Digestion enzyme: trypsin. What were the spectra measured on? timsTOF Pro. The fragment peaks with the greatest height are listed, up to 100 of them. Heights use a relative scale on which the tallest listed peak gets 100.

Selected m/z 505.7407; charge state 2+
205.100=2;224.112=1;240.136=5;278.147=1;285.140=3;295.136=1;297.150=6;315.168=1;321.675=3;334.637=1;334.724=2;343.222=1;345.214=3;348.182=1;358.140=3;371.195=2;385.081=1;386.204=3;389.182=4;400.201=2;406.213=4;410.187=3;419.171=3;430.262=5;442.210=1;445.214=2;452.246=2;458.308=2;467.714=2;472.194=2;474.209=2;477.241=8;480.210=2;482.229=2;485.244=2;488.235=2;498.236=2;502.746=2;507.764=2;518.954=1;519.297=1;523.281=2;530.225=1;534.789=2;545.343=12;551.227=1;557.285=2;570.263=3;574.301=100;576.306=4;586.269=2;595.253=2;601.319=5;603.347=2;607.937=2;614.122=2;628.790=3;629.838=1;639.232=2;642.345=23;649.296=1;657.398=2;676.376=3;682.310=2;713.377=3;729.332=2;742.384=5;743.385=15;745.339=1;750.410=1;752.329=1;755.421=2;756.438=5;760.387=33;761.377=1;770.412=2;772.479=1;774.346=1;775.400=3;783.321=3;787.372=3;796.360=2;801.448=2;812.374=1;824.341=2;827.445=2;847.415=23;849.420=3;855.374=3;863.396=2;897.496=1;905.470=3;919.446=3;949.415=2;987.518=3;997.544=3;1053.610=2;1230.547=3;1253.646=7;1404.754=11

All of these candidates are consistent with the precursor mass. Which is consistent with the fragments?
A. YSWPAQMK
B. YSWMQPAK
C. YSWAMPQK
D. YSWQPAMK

YSWPAQMK, listed as A. Counting the matched b and y ions gives 5 for A, 3 for B, 3 for C and 3 for D.

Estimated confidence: confident
Annotated peaks: 574.301 y5, 760.387 y6, 847.415 y7, 477.241 y4, 406.213 y3, 389.182 y3-NH3, 419.171 b3-H2O, 557.285 y5-NH3, 442.210 int SWPA